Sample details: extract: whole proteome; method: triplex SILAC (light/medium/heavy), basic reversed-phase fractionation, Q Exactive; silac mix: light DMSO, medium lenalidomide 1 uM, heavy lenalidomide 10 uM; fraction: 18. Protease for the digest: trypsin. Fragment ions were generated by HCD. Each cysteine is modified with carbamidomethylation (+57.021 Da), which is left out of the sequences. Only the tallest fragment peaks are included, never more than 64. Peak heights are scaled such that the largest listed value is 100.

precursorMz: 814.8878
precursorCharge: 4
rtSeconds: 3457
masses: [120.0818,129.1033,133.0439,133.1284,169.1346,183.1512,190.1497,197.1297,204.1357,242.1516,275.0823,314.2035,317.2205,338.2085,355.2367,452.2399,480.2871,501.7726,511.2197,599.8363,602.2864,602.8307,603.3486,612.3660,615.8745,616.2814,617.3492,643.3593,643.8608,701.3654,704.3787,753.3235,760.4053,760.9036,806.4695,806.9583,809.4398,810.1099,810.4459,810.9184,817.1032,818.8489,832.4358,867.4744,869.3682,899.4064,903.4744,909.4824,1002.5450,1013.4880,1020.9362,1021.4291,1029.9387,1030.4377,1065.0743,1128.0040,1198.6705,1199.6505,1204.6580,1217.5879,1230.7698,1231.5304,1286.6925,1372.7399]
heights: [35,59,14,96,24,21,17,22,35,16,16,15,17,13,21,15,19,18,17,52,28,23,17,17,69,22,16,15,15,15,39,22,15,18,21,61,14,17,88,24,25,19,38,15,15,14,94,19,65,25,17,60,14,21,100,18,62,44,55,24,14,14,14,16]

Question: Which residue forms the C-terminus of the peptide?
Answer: Lysine, symbol K.

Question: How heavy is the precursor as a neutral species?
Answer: Result 3255.522 Da; calc: (m/z − 1.00728) × 4.

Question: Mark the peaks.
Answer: y2 at 204.1357 | y3 at 317.2205 | y4 at 480.2871 | y5 at 617.3492 | y6 at 704.3787 | y7 at 832.4358 | y8 at 903.4744 | y8²⁺ at 452.2399 | y9 at 1002.5450 | y9²⁺ at 501.7726 | y11 at 1198.6705 | y11²⁺ at 599.8363 | y12²⁺ at 643.3593 | y13 at 1372.7399 | y14²⁺ at 760.4053 | y15²⁺ at 810.9184 | y18²⁺ at 1013.4880 | b6 at 701.3654 | b8 at 1021.4291 | b8²⁺ at 511.2197 | b10²⁺ at 616.2814 | b12²⁺ at 753.3235 | b13²⁺ at 818.8489 | b14²⁺ at 869.3682 | b17²⁺ at 1029.9387 | b19²⁺ at 1128.0040 | y1-H2O at 129.1033 | b17-H2O²⁺ at 1020.9362 | internal PV-CO at 169.1346 | internal PV at 197.1297 | internal CN at 275.0823 | Imm-F at 120.0818 | Imm-C(cam) at 133.0439 | y12²⁺ M+1 at 643.8608 | y14²⁺ M+1 at 760.9036 | b17²⁺ M+1 at 1030.4377

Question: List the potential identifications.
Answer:
- SKDKNQCCPICNMTFSSPVVAQSHYLGK | confident

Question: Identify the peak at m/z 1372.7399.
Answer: Assignment for m/z 1372.7399: y13, i.e. the last 13 residues (SSPVVAQSHYLGK), charge 1+.

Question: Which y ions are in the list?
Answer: y2, y3, y4, y5, y6, y7, y8, y9, y11, y12, y13, y14, y15 and y18.

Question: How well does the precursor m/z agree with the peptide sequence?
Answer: Theory gives m/z 814.8806; the error is then +8.8 ppm.

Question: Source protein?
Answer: Zinc finger protein 346 (ZNF346, Q9UL40), residues 129 to 156.